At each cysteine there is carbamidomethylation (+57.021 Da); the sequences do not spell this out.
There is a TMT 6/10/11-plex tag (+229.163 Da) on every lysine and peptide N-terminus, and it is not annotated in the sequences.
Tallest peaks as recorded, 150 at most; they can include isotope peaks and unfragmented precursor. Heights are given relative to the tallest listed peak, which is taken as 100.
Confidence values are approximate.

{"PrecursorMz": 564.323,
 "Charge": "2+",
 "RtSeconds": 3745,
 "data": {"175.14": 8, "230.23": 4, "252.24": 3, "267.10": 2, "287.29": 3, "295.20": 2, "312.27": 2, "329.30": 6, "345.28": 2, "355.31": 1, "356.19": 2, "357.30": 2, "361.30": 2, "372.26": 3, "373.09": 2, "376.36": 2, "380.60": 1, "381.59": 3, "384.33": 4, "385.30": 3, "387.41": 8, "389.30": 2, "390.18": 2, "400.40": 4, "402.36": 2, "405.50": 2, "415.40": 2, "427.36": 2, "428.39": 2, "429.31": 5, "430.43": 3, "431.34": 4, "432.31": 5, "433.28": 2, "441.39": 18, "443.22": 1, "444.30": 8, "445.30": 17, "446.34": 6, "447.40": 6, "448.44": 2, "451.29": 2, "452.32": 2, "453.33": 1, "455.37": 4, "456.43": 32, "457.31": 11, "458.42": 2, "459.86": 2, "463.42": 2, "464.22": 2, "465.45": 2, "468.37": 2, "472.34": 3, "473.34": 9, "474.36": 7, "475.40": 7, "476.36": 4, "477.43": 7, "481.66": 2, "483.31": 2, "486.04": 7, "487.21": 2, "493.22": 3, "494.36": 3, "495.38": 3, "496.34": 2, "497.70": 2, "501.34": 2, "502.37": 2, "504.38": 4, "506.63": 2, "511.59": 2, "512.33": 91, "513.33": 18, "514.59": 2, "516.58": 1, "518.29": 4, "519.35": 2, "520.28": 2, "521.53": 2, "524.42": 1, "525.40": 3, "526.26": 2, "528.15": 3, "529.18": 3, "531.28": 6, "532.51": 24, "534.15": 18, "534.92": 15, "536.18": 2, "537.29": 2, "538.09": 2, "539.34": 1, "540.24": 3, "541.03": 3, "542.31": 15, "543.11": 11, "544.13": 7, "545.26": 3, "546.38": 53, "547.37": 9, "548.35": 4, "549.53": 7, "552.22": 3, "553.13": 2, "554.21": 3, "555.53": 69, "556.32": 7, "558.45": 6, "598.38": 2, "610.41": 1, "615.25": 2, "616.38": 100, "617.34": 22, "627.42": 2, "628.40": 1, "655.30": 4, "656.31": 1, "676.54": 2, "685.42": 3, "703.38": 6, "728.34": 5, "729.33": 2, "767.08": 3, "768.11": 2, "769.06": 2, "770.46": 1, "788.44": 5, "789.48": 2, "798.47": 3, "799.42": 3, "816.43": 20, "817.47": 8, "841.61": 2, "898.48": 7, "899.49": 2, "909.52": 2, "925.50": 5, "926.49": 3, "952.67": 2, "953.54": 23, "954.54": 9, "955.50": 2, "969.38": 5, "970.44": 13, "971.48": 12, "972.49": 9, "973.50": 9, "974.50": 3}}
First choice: GLTDSIHR
Match probability: 99%
PTMs: only the fixed ones
Molecular formula: C45[13C]4H83N14[15N]O15
Calculated monoisotopic mass: 1126.6298 Da
Matched intensity: 41%
Species: Homo sapiens
Observed mass: 1126.631 Da
Residues the ladder does not order: none
Marked peaks:
- 175.14: y1
- 512.33: y4
- 627.42: y5
- 728.34: y6
- 287.29: b1
- 400.40: b2
- 501.34: b3
- 616.38: b4
- 703.38: b5
- 816.43: b6
- 953.54: b7
- 483.31: b3-H2O
- 685.42: b5-H2O
- 798.47: b6-H2O
- 372.26: a2
- 473.34: a3
- 555.53: prec-H2O^2
- 513.33: y4 13C
- 617.34: b4 13C
- 729.33: y6 13C
- 817.47: b6 13C
- 954.54: b7 13C

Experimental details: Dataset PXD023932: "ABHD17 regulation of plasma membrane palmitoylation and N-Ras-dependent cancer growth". In terms of species, the sample is from Homo sapiens. Experimental condition: strain: OCI-AML3; material: cells. The enzyme used for digestion was trypsin. Fragmentation type: CID. Fragment masses are of low resolution, good to about 0.5 m/z.